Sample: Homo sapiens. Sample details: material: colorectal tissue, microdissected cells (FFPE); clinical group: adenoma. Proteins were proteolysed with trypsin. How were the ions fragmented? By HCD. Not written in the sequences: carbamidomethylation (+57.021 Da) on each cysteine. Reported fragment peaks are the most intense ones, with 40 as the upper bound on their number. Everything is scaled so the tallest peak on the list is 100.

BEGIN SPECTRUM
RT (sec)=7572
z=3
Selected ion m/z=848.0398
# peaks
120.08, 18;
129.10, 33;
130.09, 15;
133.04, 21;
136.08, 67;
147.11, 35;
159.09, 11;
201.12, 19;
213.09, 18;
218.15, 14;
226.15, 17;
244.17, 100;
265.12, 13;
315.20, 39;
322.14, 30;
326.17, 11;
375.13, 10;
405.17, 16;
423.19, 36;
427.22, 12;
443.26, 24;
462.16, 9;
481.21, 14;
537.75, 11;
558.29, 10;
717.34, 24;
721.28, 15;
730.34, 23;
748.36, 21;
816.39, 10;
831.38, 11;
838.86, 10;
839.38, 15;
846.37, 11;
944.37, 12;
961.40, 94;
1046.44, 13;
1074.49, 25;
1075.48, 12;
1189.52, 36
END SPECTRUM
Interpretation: TGYTPDITGTSCVDLN(deam)ECNQAPK
Reliability: likely
Other contenders: TGYTPDITGTSCVDLNECN(deam)QAPK (unlikely)
The doubt is over which residue is modified.
Protein match: Fibrillin-1 (FBN1, P35555); Protein positions: 2431-2453; Taxon: Homo sapiens
Labelled peaks (first sequence): y1-H2O 129.10 | y1-NH3 130.09 | immonium C(cam) 133.04 | immonium Y 136.08 | y1 147.11 | int. PD 213.09 | y2-H2O 226.15 | y2 244.17 | int. YT 265.12 | y3 315.20 | b3 322.14 | int. PDI 326.17 | int. CVD 375.13 | b4-H2O 405.17 | b4 423.19 | int. TPDI 427.22 | y4 443.26 | int. SCVD 462.16 | y8++ 481.21 | y9++ 537.75 | y6 717.34 | b7-H2O 730.34 | b7 748.36 | b8-H2O 831.38 | y7 846.37 | y8-NH3 944.37 | y8 961.40 | y9 1074.49 | y10 1189.52